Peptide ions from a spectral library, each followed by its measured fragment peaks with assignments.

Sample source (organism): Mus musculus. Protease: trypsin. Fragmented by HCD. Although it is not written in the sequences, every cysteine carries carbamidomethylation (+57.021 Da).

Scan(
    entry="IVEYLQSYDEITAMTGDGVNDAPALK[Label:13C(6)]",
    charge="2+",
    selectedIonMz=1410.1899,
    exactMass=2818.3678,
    ions=[
    (101.071,6,"immonium Q"),
    (110.071,5),
    (120.081,5),
    (135.122,6,"y1-18"),
    (136.076,11,"immonium Y"),
    (138.055,13),
    (153.133,6,"y1"),
    (168.065,5),
    (169.097,15,"int. AP"),
    (185.165,21,"a2"),
    (204.087,8),
    (213.159,36,"b2"),
    (229.118,13,"int. VE"),
    (242.150,15,"int. LQ"),
    (249.160,9,"int. YL-28"),
    (265.117,9,"int. EY-28"),
    (266.216,16,"y2"),
    (267.108,7),
    (277.154,13,"int. YL"),
    (282.181,15,"int. PAL"),
    (293.113,18,"int. EY"),
    (305.565,12),
    (337.253,5,"y3"),
    (342.202,47,"b3"),
    (346.176,7),
    (387.132,6),
    (388.186,11,"int. EYL-18"),
    (392.180,22,"int. VEY"),
    (405.212,13,"int. YLQ"),
    (406.195,16,"int. EYL"),
    (428.285,12),
    (434.306,100,"y4"),
    (445.243,6),
    (460.244,6),
    (477.160,6),
    (477.270,19,"a4"),
    (505.265,44,"b4"),
    (505.343,44,"y5"),
    (519.280,9),
    (534.254,7,"int. EYLQ"),
    (574.287,13),
    (590.243,6),
    (590.355,9,"a5"),
    (618.349,18,"b5"),
    (620.370,11,"y6"),
    (623.228,5),
    (633.324,8),
    (650.276,12),
    (734.414,25,"y7"),
    (737.354,7),
    (746.408,9,"b6"),
    (833.441,5,"b7"),
    (890.502,35,"y9"),
    (897.431,7),
    (1005.529,9,"y10"),
    (1026.473,6),
    (1062.550,30,"y11"),
    (1163.597,31,"y12"),
    (1294.640,24,"y13"),
    (1365.678,18,"y14"),
    (1391.631,6),
    (1466.724,28,"y15"),
    (1579.808,6,"y16"),
    (1823.875,6,"y18")
]
)
Certainty: confident, 99%

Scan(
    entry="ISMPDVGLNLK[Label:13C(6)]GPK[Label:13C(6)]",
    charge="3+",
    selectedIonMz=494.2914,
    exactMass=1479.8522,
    ions=[
    (104.053,41,"immonium M"),
    (110.072,7),
    (120.081,100),
    (135.122,12,"y1-18"),
    (136.076,6),
    (143.081,19),
    (143.118,11),
    (157.133,14),
    (159.113,12),
    (162.091,10),
    (171.076,7),
    (171.113,12),
    (173.128,24,"a2"),
    (175.119,11),
    (183.113,7,"b2-18"),
    (185.092,17),
    (185.128,13),
    (187.108,12),
    (187.144,6),
    (189.087,6),
    (191.085,14),
    (201.123,28,"b2"),
    (207.113,27),
    (213.087,63),
    (215.139,12),
    (217.082,18),
    (217.097,8),
    (235.107,15),
    (250.185,9,"y2"),
    (258.145,8),
    (272.172,37),
    (307.207,21,"y3"),
    (312.155,15,"int. PDV"),
    (316.165,6),
    (326.182,11),
    (344.127,6,"int. MPD"),
    (345.224,6),
    (346.124,12),
    (416.261,19),
    (419.781,6,"y8(2+)"),
    (432.222,28),
    (441.322,11,"y4"),
    (469.315,17,"y9(2+)"),
    (482.746,17),
    (514.299,7),
    (526.829,6,"y10(2+)"),
    (529.346,21),
    (575.355,64,"y11(2+)"),
    (586.366,7),
    (642.429,13),
    (651.357,18),
    (668.448,15,"y6"),
    (672.366,9),
    (685.436,6),
    (771.472,13),
    (781.534,8,"y7"),
    (819.433,9),
    (838.554,43,"y8"),
    (863.437,31),
    (876.455,21),
    (937.623,22,"y9"),
    (964.484,11),
    (1052.649,18,"y10"),
    (1149.702,13,"y11")
]
)
Certainty: confident, 99%

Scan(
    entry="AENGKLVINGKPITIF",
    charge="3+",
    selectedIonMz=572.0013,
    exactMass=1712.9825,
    ions=[
    (102.055,9,"immonium E"),
    (110.071,4),
    (120.081,100,"immonium F"),
    (129.102,17),
    (135.122,3),
    (136.075,6),
    (149.059,3),
    (155.081,11),
    (166.086,79,"y1"),
    (167.118,4),
    (169.133,12),
    (173.092,31,"a2"),
    (175.119,5),
    (183.149,31,"int. PI-28"),
    (185.128,4),
    (186.124,8,"int. GK"),
    (187.144,14,"int. IT-28"),
    (201.087,22,"b2"),
    (211.144,14,"int. PI"),
    (213.159,3,"int. LV"),
    (214.118,6),
    (215.138,8,"int. IT"),
    (217.137,10),
    (244.092,4,"int. EN"),
    (245.131,4),
    (279.170,7,"y2"),
    (283.140,12),
    (294.181,15,"int. PIT-18"),
    (300.167,8,"int. NGK"),
    (305.562,8),
    (312.191,17,"int. PIT"),
    (343.160,8),
    (372.150,3,"b4"),
    (395.238,3),
    (396.223,3),
    (407.264,4),
    (413.250,9,"int. NGKL"),
    (425.276,5,"int. PITI"),
    (446.261,7),
    (483.219,4,"b5-17"),
    (500.247,6,"b5"),
    (510.305,3),
    (512.319,7),
    (575.313,9),
    (590.355,5,"y5"),
    (593.337,4),
    (595.319,7,"b6-18"),
    (611.351,7,"b12(2+)"),
    (613.329,13,"b6"),
    (625.401,5),
    (680.358,4),
    (688.399,15),
    (695.369,3,"b7-17"),
    (709.410,5,"b14-18(2+)"),
    (712.398,23,"b7"),
    (724.434,8),
    (751.395,3),
    (801.481,7),
    (825.483,6,"b8"),
    (898.461,8),
    (930.519,5),
    (996.543,3,"b10"),
    (1013.569,9),
    (1125.647,3)
]
)
Certainty: confident, 99%

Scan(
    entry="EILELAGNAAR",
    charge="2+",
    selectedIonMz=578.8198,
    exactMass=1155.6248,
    ions=[
    (101.071,7,"int. AG-28"),
    (102.055,7,"a1"),
    (110.072,49),
    (115.087,3),
    (117.176,2),
    (120.081,14),
    (129.066,6,"int. AG"),
    (129.102,3),
    (135.122,2),
    (153.102,3),
    (155.082,3),
    (159.076,9),
    (171.113,14),
    (175.119,15,"y1"),
    (185.165,3),
    (197.128,20),
    (199.108,7),
    (213.315,5),
    (213.329,8),
    (215.127,2),
    (215.139,100,"a2"),
    (225.123,10,"b2-18"),
    (226.118,3),
    (243.110,5,"int. AGN"),
    (243.134,90,"b2"),
    (243.148,2),
    (246.156,3,"y2"),
    (249.098,3),
    (251.151,3),
    (266.125,5),
    (272.160,3),
    (305.557,6),
    (305.578,5),
    (312.133,3),
    (312.635,3),
    (314.146,2,"int. AGNA"),
    (317.193,3,"y3"),
    (338.206,19,"b3-18"),
    (356.218,14,"b3"),
    (372.177,2),
    (376.654,5),
    (379.209,3),
    (431.235,3,"y4"),
    (448.253,3),
    (448.561,3),
    (448.893,2),
    (457.264,2,"a4"),
    (467.251,9,"b4-18"),
    (485.260,7,"b4"),
    (488.257,46,"y5"),
    (539.276,2),
    (559.295,79,"y6"),
    (559.779,2),
    (608.307,2),
    (623.808,2),
    (655.251,2),
    (656.249,3),
    (672.380,74,"y7"),
    (783.411,6,"y8-18"),
    (801.420,48,"y8"),
    (914.504,48,"y9"),
    (965.459,2),
    (981.484,2),
    (1078.542,6)
]
)
Certainty: confident, 99%